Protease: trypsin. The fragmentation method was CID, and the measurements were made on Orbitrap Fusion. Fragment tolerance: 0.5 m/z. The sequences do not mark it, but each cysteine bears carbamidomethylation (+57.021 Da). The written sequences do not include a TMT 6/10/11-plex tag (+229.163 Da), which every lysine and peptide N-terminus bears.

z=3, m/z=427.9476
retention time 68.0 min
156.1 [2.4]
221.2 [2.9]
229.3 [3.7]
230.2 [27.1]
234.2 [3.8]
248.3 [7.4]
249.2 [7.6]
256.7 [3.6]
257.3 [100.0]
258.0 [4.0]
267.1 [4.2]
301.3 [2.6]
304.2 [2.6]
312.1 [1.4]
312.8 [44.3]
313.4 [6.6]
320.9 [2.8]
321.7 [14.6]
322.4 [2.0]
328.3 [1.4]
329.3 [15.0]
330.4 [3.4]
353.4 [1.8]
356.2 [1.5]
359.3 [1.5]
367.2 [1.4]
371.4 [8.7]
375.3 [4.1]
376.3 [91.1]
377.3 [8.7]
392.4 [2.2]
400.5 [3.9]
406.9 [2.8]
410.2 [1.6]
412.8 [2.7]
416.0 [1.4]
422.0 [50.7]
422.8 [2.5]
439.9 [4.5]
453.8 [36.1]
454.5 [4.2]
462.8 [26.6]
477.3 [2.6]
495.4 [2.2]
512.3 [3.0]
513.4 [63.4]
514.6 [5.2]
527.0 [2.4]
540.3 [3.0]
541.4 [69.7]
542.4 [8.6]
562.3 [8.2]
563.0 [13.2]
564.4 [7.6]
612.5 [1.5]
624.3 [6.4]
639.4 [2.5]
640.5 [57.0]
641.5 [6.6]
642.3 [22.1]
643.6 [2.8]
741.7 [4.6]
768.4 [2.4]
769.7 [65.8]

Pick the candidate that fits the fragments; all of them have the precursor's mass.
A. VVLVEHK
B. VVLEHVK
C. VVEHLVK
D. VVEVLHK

A
Matched b and y ions by option: 13 for A, 8 for B, 4 for C and 8 for D.

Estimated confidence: 99%
Explained peaks:
  257.3 y2 2+
  301.3 a1
  320.9 b4 2+
  321.7 y3 2+
  329.3 b1
  371.4 y4 2+
  376.3 y1
  377.3 y1 M+1
  422.0 precursor-H2O 3+
  453.8 b6 2+
  495.4 y2-H2O
  513.4 y2
  541.4 b3
  542.4 b3 M+1
  640.5 b4
  641.5 b4 M+1
  642.3 y3
  769.7 b5